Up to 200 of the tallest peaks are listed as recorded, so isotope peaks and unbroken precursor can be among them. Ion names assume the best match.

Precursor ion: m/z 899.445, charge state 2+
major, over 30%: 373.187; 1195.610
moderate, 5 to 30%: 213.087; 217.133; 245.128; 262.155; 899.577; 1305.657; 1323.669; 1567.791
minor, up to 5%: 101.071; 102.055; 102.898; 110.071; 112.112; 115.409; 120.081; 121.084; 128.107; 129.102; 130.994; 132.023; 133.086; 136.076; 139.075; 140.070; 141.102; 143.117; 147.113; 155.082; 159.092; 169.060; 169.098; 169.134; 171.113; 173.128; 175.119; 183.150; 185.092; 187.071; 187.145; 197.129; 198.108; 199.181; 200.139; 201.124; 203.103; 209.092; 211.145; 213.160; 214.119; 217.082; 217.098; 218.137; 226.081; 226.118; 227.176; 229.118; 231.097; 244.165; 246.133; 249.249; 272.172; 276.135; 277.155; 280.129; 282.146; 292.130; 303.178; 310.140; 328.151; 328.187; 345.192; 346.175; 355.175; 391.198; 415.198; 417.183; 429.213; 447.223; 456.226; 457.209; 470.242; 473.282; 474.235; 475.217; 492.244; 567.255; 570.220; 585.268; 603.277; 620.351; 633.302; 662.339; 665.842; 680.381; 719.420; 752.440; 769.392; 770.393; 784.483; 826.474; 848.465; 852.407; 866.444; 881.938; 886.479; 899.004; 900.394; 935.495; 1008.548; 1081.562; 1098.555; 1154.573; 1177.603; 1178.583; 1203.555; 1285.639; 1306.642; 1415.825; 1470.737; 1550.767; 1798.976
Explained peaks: 175.12 y1; 303.18 y2; 473.28 y4; 620.35 y5; 719.42 y6; 848.47 y7; 935.50 y8; 1098.56 y9; 1195.61 y10; 1323.67 y11; 662.34 y11²⁺; 1470.74 y12; 1567.79 y13; 231.10 b2; 328.15 b3; 475.22 b4; 603.28 b5; 1177.60 y10-H2O; 1178.58 y10-NH3; 1305.66 y11-H2O; 1306.64 y11-NH3; 1550.77 y13-NH3; 213.09 b2-H2O; 310.14 b3-H2O; 457.21 b4-H2O; 585.27 b5-H2O; 102.06 a1; 203.10 a2; 447.22 a4; 143.12 int(GL-CO); 171.11 int(GL); 201.12 int(EV-CO); 217.08 int(SE); 217.13 int(PF-CO); 226.12 int(QP); 229.12 int(EV); 245.13 int(PF); 276.14 int(FQ); 346.18 int(TPF); 373.19 int(PFQ); 470.24 int(PFQP); 474.24 int(TPFQ); 633.30 int(PFQPY); 101.07 immonium Q; 120.08 immonium F; 136.08 immonium Y; 121.08 immonium F M+1; 218.14 int(PF-CO) M+1; 246.13 int(PF) M+1
Proposed peptide: (ac)-STPFQPYSEVFGLQR (85%)
Mods: acetylation on the N-terminus
Chemical formula: C83H120N20O25
Share of listed intensity explained: 77%
Bonds covered: 12 of 14

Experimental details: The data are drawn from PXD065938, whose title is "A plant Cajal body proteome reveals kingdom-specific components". The sample originates from Nicotiana benthamiana. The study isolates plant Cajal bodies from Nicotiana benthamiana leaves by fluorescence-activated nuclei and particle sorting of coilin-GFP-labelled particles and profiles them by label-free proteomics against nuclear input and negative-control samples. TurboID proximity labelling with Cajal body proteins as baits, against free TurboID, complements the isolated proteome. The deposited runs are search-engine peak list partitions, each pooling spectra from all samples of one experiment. Sample details: material: leaf nuclear fractions and isolated Cajal bodies; extract: fluorescence-activated sorted nuclei and particles, crosslink reversed; method: label-free, Orbitrap Exploris 480, top20 HCD; pooled peak list. Digested with trypsin. Note that fragments of known charge are reported as if singly charged.